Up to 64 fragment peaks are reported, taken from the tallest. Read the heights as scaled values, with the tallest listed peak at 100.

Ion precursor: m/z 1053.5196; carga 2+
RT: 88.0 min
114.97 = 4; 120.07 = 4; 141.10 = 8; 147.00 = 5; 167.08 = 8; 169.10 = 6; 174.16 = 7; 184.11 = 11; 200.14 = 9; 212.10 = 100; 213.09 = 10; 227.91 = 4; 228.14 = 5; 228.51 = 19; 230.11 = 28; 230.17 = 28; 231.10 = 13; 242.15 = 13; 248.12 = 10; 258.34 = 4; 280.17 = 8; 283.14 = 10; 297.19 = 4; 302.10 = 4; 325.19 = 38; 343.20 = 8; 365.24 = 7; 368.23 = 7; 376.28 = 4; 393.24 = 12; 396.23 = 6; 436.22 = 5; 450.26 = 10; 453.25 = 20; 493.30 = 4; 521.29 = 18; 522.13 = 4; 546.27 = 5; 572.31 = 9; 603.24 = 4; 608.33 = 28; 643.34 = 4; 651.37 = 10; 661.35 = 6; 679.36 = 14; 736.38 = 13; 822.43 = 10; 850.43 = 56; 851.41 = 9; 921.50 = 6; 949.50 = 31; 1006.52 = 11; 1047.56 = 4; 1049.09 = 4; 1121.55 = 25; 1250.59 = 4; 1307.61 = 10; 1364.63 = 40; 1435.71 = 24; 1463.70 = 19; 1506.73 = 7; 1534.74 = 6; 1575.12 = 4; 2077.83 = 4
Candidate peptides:
1) (tmt)-YGASAGNVGDEGGVAPNIQT, very high
Formula: C86[13C]4H141N24[15N]O33; Calculated mass: 2105.0228 Da; Precursor mass error: +0.9 ppm; Bonds covered: 17 of 19; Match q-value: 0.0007; Neutral mass: 2105.025 Da; Termini: one end was not made by the enzyme
Annotated peaks: 120.07 y1 | 248.12 y2 | 572.31 y5 | 643.34 y6 | 393.24 b1 | 450.26 b2 | 521.29 b3 | 608.33 b4 | 679.36 b5 | 736.38 b6 | 850.43 b7 | 949.50 b8 | 1006.52 b9 | 1121.55 b10 | 1250.59 b11 | 1307.61 b12 | 1364.63 b13 | 1463.70 b14 | 1534.74 b15 | 230.11 y2-H2O | 231.10 y2-NH3 | 343.20 y3-H2O | 661.35 b5-H2O | 365.24 a1 | 493.30 a3 | 651.37 a5 | 822.43 a7 | 921.50 a8 | 1435.71 a14 | 141.10 internal AP-CO | 169.10 internal AP | 184.11 internal PN-CO | 200.14 internal NI-CO | 212.10 internal PN | 228.14 internal NI | 242.15 internal IQ | 283.14 internal APN | 302.10 internal GDE | 325.19 internal PNI | 396.23 internal APNI | 453.25 internal PNIQ | 230.17 intact tag

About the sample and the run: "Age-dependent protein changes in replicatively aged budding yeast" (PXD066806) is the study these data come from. Source species: Saccharomyces cerevisiae. Sample details: strain: BY4743 (diploid); material: isolated nuclei. Proteolysis was carried out with trypsin. Analysis was carried out on Q Exactive.